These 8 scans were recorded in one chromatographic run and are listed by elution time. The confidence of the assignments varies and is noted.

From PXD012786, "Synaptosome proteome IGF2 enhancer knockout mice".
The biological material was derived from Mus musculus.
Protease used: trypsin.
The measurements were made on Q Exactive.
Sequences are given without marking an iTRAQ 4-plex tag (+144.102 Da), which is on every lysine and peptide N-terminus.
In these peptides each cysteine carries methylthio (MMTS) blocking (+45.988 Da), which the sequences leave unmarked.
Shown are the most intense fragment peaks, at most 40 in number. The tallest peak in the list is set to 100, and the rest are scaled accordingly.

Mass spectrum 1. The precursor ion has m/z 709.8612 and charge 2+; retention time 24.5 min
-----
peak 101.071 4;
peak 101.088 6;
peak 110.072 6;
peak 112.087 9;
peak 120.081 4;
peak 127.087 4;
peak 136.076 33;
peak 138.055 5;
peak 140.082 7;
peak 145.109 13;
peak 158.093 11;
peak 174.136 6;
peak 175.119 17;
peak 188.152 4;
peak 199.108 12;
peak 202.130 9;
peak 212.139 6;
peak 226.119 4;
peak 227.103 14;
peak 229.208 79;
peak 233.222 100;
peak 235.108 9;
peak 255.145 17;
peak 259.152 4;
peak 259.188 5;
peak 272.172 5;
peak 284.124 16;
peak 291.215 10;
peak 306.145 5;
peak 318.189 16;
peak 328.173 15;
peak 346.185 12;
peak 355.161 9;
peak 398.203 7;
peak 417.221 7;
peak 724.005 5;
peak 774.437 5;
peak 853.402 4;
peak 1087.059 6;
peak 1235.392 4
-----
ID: GGSAPEGAAYAAPR, probable, 90%
Annotation:
112.09,Imm-R-NH3
136.08,Imm-Y
145.11,cleaved tag
158.09,y1-NH3
174.14,a1
175.12,y1
202.13,b1
255.15,y2-NH3
259.15,b2
272.17,y2
284.12,int. PEG
306.15,int. AAY
318.19,a3
328.17,b3-H2O
346.19,b3
355.16,int. APEG
417.22,b4

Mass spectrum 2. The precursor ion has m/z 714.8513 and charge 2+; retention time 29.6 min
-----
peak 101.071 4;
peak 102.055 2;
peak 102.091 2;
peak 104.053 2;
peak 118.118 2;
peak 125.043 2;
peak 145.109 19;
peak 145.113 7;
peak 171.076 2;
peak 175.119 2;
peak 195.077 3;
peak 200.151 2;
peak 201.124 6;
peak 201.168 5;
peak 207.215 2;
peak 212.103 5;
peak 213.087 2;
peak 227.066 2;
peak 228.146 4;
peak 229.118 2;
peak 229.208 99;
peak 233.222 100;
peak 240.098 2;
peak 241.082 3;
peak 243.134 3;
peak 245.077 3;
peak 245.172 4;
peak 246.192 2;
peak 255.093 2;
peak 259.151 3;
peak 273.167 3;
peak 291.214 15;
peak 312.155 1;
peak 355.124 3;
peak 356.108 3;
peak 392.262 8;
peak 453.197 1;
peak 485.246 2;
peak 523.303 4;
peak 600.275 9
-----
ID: M(ox)QEDIEMTK, probable, 90%
Annotation:
101.07,Imm-Q
102.06,Imm-E
104.05,Imm-M
145.11,cleaved tag
291.21,y1
392.26,y2
485.25,b3-CH4SO
523.30,y3
600.28,b4-CH4SO

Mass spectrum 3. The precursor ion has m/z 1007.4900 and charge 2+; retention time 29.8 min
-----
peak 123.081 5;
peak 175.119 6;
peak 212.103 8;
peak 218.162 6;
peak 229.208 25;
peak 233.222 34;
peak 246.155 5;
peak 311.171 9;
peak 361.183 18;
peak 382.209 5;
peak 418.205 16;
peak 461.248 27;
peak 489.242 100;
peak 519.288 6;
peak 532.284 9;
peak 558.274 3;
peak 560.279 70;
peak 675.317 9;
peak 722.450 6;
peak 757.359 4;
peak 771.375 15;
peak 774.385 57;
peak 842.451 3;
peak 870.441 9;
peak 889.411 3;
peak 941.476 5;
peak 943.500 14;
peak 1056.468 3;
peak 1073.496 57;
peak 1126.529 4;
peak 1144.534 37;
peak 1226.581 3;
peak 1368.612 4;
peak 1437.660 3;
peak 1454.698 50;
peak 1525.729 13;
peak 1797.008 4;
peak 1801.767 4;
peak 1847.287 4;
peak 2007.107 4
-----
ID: TDGAAPNVAPSDVGGGGGTNR, confident, 99%
Annotation:
175.12,y1
212.10,int. PN
218.16,a1
246.16,b1
311.17,int. PNV
361.18,b2
382.21,int. APNV
418.21,b3
461.25,a4
489.24,b4
532.28,a5
560.28,b5
675.32,y8
757.36,y9-NH3
771.38,b7
774.39,y9
842.45,a8
870.44,b8
889.41,y10
941.48,b9
1056.47,y12-NH3
1073.50,y12
1126.53,y13-H2O
1144.53,y13
1226.58,y14-NH3
1437.66,y16-NH3
1454.70,y16
1525.73,y17

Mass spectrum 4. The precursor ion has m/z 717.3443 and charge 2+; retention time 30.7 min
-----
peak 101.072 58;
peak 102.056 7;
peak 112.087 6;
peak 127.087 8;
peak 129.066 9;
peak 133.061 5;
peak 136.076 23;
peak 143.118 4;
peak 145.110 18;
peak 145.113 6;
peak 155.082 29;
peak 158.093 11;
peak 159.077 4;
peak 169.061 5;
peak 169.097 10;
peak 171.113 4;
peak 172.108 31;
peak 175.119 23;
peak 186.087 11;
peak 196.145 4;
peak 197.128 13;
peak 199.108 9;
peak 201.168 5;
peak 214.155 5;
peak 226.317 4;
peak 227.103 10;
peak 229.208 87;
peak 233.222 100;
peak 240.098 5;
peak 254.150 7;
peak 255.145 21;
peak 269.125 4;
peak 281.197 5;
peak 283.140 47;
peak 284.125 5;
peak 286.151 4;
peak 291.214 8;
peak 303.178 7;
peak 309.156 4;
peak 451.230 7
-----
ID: MNEDGLTPEQR, possible, 60%
Annotation:
101.07,Imm-Q
102.06,Imm-E
112.09,Imm-R-NH3
145.11,cleaved tag
158.09,y1-NH3
175.12,y1
286.15,y2-NH3
303.18,y2

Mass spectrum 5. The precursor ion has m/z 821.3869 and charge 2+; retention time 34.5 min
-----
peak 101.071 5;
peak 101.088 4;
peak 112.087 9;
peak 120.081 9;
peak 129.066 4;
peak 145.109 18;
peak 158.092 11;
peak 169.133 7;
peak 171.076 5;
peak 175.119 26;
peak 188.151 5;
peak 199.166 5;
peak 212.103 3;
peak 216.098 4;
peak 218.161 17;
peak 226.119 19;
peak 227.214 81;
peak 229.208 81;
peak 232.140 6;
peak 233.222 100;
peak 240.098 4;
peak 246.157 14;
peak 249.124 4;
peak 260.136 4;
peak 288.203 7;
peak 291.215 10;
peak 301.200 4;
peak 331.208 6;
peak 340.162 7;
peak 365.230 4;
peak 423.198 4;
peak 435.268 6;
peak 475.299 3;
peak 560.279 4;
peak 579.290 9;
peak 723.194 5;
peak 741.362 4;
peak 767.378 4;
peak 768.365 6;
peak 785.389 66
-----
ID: TFEGVDPQNTSM(ox)R, probable, 85%
Annotation:
101.07,Imm-Q
112.09,Imm-R-NH3
120.08,Imm-F
145.11,cleaved tag
158.09,y1-NH3
175.12,y1
218.16,a1
246.16,b1
365.23,a2
560.28,y5-CH4SO
579.29,b4
785.39,y7-CH4SO

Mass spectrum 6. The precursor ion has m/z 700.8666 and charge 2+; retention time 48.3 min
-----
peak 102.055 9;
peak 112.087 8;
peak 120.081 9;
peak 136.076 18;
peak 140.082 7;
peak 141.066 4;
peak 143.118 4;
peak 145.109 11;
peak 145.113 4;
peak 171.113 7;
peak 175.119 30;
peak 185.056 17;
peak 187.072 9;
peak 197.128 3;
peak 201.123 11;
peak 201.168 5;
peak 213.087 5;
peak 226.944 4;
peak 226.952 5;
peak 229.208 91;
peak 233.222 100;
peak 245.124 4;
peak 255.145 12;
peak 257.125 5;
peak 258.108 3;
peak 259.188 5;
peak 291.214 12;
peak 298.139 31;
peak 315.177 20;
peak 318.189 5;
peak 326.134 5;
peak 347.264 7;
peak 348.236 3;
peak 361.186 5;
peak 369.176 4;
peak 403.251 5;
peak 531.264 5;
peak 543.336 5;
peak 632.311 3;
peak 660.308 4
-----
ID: GGSQGEAVGELPR, probable, 90%
Annotation:
102.06,Imm-E
112.09,Imm-R-NH3
145.11,cleaved tag
175.12,y1
255.15,y2-NH3
318.19,a3
531.26,b5
632.31,a6
660.31,b6

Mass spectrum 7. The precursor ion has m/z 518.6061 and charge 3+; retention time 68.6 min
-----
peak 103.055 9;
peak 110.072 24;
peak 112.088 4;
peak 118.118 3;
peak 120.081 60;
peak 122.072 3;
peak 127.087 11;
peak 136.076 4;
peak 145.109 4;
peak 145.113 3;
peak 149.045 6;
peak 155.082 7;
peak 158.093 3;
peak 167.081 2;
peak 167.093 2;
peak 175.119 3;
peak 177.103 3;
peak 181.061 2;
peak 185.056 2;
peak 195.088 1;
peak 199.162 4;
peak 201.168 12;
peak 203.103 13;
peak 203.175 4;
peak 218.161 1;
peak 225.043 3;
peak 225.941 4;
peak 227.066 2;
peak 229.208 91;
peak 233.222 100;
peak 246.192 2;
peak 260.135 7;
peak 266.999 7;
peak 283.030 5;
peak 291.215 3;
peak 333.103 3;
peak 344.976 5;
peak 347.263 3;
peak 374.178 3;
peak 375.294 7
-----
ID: DNAGAATEEFIK, probable, 90%
Annotation:
120.08,Imm-F
145.11,cleaved tag
260.14,b1
291.22,y1
374.18,b2

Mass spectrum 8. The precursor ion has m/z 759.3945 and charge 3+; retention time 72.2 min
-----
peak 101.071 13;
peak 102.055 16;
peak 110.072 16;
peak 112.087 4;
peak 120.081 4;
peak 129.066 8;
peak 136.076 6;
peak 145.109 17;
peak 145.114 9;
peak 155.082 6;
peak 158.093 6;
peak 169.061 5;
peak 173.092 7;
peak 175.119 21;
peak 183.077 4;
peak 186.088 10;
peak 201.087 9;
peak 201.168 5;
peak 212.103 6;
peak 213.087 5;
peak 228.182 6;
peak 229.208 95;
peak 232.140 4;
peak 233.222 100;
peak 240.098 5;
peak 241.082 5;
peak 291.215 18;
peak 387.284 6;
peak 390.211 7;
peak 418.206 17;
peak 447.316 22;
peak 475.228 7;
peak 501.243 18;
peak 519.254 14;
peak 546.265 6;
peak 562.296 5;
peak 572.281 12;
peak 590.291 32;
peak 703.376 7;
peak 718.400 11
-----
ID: SGETALGQAEEAAVGQADKR, probable, 90%
Annotation:
101.07,Imm-Q
102.06,Imm-E
112.09,Imm-R-NH3
145.11,cleaved tag
158.09,y1-NH3
175.12,y1
232.14,b1
390.21,a3
418.21,b3
447.32,y2
501.24,b4-H2O
519.25,b4
562.30,a5
572.28,b5-H2O
590.29,b5
703.38,b6